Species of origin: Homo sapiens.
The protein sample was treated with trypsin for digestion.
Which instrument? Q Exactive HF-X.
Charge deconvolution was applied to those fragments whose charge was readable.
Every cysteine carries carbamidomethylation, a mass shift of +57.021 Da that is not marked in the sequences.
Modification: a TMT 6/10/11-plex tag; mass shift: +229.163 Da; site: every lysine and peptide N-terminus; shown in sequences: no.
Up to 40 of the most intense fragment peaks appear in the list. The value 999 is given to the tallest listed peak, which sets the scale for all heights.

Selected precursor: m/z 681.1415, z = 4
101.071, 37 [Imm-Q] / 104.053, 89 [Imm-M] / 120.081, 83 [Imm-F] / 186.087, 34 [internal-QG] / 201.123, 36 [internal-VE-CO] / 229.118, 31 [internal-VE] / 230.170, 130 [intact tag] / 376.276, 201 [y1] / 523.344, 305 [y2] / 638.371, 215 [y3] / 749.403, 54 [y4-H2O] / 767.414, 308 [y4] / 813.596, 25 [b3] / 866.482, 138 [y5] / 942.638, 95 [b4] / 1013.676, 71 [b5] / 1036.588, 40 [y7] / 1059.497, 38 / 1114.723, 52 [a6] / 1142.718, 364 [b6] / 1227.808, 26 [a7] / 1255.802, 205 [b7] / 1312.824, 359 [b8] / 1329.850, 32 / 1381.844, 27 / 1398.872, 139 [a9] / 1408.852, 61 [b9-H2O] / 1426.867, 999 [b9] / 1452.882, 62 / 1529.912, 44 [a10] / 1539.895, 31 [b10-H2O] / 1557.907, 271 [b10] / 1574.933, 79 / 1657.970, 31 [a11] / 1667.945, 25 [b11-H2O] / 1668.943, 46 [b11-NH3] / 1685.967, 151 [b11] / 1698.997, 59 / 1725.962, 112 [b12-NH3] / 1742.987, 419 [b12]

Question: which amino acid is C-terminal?
Lysine, K.

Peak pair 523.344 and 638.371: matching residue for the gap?
Difference 115.027, in line with aspartate (D) (residue mass 115.027).

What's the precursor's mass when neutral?
In daltons, 2720.537, from (m/z − 1.00728) × 4.

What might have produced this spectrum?
LKLEAELGNMQGLVEDFK
Estimated probability: 99%

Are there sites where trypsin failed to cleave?
1 found, after K2.